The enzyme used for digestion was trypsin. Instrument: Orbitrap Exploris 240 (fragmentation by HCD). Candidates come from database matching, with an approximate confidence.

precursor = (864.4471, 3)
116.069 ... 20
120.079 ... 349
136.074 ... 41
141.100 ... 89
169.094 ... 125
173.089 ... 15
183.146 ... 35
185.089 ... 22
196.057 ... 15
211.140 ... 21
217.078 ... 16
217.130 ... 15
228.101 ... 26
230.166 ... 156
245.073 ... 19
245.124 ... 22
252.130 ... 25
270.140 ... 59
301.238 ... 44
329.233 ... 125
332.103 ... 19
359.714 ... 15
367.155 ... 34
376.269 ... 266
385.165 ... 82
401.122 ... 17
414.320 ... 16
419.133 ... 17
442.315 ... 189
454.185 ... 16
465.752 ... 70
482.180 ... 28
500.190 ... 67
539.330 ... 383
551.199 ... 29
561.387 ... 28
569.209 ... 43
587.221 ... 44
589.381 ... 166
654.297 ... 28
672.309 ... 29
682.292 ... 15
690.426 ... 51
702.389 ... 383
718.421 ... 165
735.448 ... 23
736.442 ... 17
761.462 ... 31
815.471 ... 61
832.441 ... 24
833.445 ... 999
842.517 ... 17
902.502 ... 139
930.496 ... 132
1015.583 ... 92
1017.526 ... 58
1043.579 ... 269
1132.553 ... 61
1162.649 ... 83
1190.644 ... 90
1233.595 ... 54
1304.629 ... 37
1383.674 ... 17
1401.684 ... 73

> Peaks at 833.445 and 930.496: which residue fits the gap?
The gap equals 97.051 and corresponds to proline (P), which has a residue mass of 97.053.

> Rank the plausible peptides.
  [TMT6plex]-VLFEDPLFPATDDSLYYK[TMT6plex] [confident]

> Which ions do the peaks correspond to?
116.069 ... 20 [?]
120.079 ... 349 [F immonium]
136.074 ... 41 [Y immonium]
141.100 ... 89 [int PA-CO]
169.094 ... 125 [int PA]
173.089 ... 15 [int AT]
183.146 ... 35 [int PL-CO]
185.089 ... 22 [?]
196.057 ... 15 [?]
211.140 ... 21 [int PL]
217.078 ... 16 [int TD]
217.130 ... 15 [int FP-CO]
228.101 ... 26 [?]
230.166 ... 156 [tag ion]
245.073 ... 19 [int ED]
245.124 ... 22 [int FP]
252.130 ... 25 [int PAT-H2O]
270.140 ... 59 [int PAT]
301.238 ... 44 [a1]
329.233 ... 125 [b1]
332.103 ... 19 [int TDD]
359.714 ... 15 [?]
367.155 ... 34 [?]
376.269 ... 266 [y1]
385.165 ... 82 [int PATD]
401.122 ... 17 [?]
414.320 ... 16 [a2]
419.133 ... 17 [int TDDS]
442.315 ... 189 [b2]
454.185 ... 16 [?]
465.752 ... 70 [?]
482.180 ... 28 [?]
500.190 ... 67 [int PATDD]
539.330 ... 383 [y2]
551.199 ... 29 [?]
561.387 ... 28 [a3]
569.209 ... 43 [?]
587.221 ... 44 [int PATDDS]
589.381 ... 166 [b3]
654.297 ... 28 [?]
672.309 ... 29 [?]
682.292 ... 15 [?]
690.426 ... 51 [a4]
702.389 ... 383 [y3]
718.421 ... 165 [b4]
735.448 ... 23 [?]
736.442 ... 17 [?]
761.462 ... 31 [?]
815.471 ... 61 [y4]
832.441 ... 24 [?]
833.445 ... 999 [b5]
842.517 ... 17 [?]
902.502 ... 139 [y5]
930.496 ... 132 [b6]
1015.583 ... 92 [a7]
1017.526 ... 58 [y6]
1043.579 ... 269 [b7]
1132.553 ... 61 [y7]
1162.649 ... 83 [a8]
1190.644 ... 90 [b8]
1233.595 ... 54 [y8]
1304.629 ... 37 [y9]
1383.674 ... 17 [y10-H2O]
1401.684 ... 73 [y10]

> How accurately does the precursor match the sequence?
The error is -16.1 ppm relative to the theoretical m/z of 864.4610.